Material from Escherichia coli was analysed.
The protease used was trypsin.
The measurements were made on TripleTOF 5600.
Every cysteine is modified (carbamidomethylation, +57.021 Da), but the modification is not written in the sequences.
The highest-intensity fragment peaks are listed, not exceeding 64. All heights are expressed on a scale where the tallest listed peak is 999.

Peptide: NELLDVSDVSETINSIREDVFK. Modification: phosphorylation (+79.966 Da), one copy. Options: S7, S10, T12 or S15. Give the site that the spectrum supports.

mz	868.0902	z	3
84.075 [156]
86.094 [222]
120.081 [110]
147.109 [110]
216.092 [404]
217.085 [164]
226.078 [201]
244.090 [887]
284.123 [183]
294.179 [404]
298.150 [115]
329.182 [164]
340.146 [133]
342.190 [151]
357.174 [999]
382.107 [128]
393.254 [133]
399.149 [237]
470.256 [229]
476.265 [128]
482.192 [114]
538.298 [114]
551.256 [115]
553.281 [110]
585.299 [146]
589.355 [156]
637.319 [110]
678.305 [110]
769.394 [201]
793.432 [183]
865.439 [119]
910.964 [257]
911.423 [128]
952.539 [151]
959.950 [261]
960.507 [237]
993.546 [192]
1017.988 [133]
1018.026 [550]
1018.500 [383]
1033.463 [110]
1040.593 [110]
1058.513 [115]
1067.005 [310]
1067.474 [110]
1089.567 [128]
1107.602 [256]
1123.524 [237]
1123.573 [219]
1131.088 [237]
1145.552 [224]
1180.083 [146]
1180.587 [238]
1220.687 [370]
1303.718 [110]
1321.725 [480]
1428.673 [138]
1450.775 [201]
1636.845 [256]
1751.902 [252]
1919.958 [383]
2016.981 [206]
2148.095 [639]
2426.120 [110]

Judged by y13++ at 769.394, y14 at 1636.845 and y15 at 1751.902, the fit is to S7 and not to S10. Putting the modification on S7 matches y11 at 1321.725, y14 at 1636.845 and y15 at 1751.902; putting it on T12 does not. Localization to S7 is in line with y9 at 1107.602, y10 at 1220.687 and y11 at 1321.725; localization to S15 is not. The modification sits at S7, so the peptide is NELLDVS[Phospho]DVSETINSIREDVFK.

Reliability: 85%
Peaks accounted for:
| m/z | ion |
|---|---|
| 86.09 | immonium L/I |
| 120.08 | immonium F |
| 217.09 | internal SE |
| 226.08 | b2-H2O |
| 244.09 | b2 |
| 294.18 | y2 |
| 329.18 | a3 |
| 340.15 | b3-NH3 |
| 357.17 | b3 |
| 382.11 | internal DVS[Phospho] |
| 393.25 | y3 |
| 470.26 | b4 |
| 585.30 | b5 |
| 637.32 | y5 |
| 769.39 | y13++ |
| 793.43 | y6 |
| 910.96 | y16-H3PO4++ |
| 959.95 | y16++ |
| 960.51 | y17-H3PO4++ |
| 993.55 | y8 |
| 1017.99 | y18-H3PO4++ |
| 1067.01 | y18++ |
| 1089.57 | y9-H2O |
| 1107.60 | y9 |
| 1123.52 | y19++ |
| 1131.09 | y20-H3PO4++ |
| 1180.08 | y20++ |
| 1180.59 | y20++ isotope |
| 1220.69 | y10 |
| 1303.72 | y11-H2O |
| 1321.73 | y11 |
| 1450.78 | y12 |
| 1636.85 | y14 |
| 1751.90 | y15 |
| 1919.96 | y17-H3PO4 |
| 2148.10 | y19-H3PO4 |